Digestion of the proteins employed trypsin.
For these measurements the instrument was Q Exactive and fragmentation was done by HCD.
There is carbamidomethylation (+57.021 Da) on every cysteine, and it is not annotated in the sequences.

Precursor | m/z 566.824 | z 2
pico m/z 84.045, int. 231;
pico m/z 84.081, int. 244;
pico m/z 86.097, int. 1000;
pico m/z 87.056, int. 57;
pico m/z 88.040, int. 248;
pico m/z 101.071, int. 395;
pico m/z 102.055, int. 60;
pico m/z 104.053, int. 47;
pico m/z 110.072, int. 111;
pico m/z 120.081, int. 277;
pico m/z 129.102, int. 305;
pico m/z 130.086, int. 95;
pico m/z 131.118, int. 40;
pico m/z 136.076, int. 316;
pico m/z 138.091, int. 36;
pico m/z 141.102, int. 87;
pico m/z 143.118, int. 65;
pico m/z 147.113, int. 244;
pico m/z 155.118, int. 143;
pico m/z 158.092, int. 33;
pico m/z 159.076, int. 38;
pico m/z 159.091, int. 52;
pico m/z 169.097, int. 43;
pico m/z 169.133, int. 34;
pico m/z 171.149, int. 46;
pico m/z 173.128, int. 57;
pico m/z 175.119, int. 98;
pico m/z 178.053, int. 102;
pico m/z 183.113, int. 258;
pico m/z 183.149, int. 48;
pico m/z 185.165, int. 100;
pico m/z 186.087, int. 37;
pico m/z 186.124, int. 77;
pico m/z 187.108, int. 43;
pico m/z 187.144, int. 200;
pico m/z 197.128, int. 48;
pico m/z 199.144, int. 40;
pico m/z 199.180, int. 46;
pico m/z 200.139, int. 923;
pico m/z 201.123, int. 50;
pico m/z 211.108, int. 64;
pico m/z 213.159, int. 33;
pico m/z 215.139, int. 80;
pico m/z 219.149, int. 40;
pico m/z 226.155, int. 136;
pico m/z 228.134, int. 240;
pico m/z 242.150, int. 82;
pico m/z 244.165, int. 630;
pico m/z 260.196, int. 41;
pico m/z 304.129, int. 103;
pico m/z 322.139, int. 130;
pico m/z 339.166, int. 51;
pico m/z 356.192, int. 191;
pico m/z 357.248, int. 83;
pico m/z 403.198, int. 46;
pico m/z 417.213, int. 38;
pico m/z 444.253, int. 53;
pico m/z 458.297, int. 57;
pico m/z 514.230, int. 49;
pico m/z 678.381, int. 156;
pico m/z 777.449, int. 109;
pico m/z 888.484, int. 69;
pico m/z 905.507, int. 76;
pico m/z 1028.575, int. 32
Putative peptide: NLQVGYTLPK
How sure: very high, 99%
Modified residues: none | Chemical formula: C52H85N13O15 | Theoretical neutral mass: 1131.6288 Da | Explained intensity: 71% | Backbone bonds with an ion: 7 of 9 | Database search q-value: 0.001 | Observed mass: 1131.633 Da | Order not fixed by the main ion series: N1-L2, G5-Y6
Peak assignments: 86.097 is imm(L/I), 200.139 is a2, 244.165 is y2, 101.071 is imm(Q), 136.076 is imm(Y), 129.102 is y1-H2O, 147.113 is y1, 84.081 is imm(K-NH3), 228.134 is b2, 84.045 is imm(Q-NH3), 187.144 is int(TL-CO), 356.192 is b3, 678.381 is y6, 226.155 is y2-H2O, 322.139 is int(GYT), 777.449 is y7, 304.129 is int(GYT-H2O), 130.086 is y1-NH3, 357.248 is y3, 242.150 is int(LQ), 215.139 is int(TL), 905.507 is y8, 888.484 is y8-NH3, 211.108 is b2-NH3, 458.297 is y4, 87.056 is a1, 444.253 is y8-H2O^2+, 339.166 is b3-NH3, 197.128 is int(TL-H2O)